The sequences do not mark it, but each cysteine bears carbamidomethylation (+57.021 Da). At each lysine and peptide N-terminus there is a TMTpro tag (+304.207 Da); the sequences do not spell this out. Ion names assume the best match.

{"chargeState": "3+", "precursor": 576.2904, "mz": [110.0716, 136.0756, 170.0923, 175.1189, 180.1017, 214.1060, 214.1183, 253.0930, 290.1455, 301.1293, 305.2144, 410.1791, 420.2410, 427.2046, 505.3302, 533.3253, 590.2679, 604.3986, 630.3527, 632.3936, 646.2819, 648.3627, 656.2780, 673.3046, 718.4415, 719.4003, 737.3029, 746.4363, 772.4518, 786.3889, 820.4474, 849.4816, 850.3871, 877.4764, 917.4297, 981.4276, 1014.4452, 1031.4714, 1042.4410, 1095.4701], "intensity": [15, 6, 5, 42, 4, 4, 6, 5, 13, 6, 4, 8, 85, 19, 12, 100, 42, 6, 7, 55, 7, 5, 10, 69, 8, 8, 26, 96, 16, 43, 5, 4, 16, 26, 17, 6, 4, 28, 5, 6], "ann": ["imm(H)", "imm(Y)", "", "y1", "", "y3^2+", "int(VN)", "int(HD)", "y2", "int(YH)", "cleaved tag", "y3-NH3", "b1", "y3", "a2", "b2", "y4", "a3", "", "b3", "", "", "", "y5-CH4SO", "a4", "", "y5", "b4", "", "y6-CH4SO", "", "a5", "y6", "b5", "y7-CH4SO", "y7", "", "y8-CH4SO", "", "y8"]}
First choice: DIVNMLM(ox)YHDR, 99%
Mods: oxidation on M7 | Mass error: -0.5 ppm | Intensity explained: 91% | Protein match: Alpha-1,4 glucan phosphorylase (PYGM, A0A9F5J0H7) | Organism: Python bivittatus

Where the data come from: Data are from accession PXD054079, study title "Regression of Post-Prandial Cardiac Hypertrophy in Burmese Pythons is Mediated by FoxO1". The biological source of the sample is Python bivittatus. Sample details: material: heart ventricle tissue; mixed: pooled feeding timepoints (TMT multiplex). Proteins were cut into peptides with trypsin. These spectra were measured on Q Exactive HF-X. These are deconvoluted peaks, so an ion of higher charge, the precursor included, can appear at its 1+ m/z.